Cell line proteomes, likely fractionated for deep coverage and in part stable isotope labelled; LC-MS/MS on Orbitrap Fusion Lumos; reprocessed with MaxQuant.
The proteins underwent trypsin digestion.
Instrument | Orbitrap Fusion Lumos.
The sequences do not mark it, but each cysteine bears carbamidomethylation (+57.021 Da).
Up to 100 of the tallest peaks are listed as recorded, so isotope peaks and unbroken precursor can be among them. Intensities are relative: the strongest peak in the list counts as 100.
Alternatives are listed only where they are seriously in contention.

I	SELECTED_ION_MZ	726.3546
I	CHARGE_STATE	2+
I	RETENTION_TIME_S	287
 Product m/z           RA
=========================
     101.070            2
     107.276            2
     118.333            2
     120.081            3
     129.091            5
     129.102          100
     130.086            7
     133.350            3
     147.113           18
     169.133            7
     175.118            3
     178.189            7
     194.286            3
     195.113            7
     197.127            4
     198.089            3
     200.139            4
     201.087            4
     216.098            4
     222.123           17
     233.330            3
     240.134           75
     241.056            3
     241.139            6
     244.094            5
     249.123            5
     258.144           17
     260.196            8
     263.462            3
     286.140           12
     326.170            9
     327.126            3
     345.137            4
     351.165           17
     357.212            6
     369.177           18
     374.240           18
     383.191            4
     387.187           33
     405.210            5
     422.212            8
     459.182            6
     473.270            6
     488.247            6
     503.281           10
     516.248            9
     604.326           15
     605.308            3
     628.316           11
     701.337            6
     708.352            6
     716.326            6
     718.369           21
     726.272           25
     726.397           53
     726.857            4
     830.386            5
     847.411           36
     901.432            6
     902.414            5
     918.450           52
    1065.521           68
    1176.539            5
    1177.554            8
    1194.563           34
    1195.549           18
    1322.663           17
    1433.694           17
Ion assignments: y1 +K (147.113) | y2 +L (260.196) | y3 +N (374.240) | y4 +E (503.281) | y5 +T (604.326) | y6 +N (718.369) | y7 +E (847.411) | y8 +A (918.450) | y9 +F (1065.521) | y10 +E (1194.563) | y11 +K (1322.663) | b2 +EK (258.144) | b3 +E (387.187) | y1-18 (129.102) | y1-17 (130.086) | y3-17 (357.212) | y7-17 (830.386) | y8-17 (901.432) | b2-18 (240.134) | b3-18 (369.177) | b4-18 (516.248) | b6-18 (716.326) | int(NT-18) (198.089) | int(AE) (201.087) | int(NT) (216.098) | int(EN) (244.094) | int(ENT) (345.137) | int(KEF) (405.210) | int(NTEN) (459.182) | imm F (120.081) | b2-18 13C (241.139)
Peptide call: EKEFAENTENLK
Probability: 99%
Mods: none
Elemental formula: C62H98N16O24
Calculated monoisotopic mass: 1450.6940 Da
Mass error: +0.5 ppm
Explained intensity: 67%
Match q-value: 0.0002
Residues whose order the peaks leave open: none